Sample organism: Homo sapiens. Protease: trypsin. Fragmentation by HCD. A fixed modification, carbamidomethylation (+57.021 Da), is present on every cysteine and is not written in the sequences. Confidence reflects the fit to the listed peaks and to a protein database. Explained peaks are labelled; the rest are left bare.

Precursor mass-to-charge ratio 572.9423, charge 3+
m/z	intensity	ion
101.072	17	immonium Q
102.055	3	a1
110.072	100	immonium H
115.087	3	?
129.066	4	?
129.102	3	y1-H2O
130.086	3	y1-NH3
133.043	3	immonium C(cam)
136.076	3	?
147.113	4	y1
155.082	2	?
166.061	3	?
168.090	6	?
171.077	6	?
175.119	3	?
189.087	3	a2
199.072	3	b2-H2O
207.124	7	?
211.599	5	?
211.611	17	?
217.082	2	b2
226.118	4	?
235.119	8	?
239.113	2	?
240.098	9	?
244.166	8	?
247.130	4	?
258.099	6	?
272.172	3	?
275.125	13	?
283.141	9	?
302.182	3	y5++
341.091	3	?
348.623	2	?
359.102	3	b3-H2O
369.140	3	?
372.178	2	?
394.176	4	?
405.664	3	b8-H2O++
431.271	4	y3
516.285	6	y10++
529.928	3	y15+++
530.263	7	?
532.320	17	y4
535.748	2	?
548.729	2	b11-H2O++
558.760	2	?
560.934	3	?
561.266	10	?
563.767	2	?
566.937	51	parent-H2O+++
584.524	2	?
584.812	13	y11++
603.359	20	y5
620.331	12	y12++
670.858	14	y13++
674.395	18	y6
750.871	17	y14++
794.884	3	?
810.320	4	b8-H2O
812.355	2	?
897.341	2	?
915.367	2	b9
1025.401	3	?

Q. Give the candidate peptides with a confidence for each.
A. ESCTAHAASQAATQRK - 0.99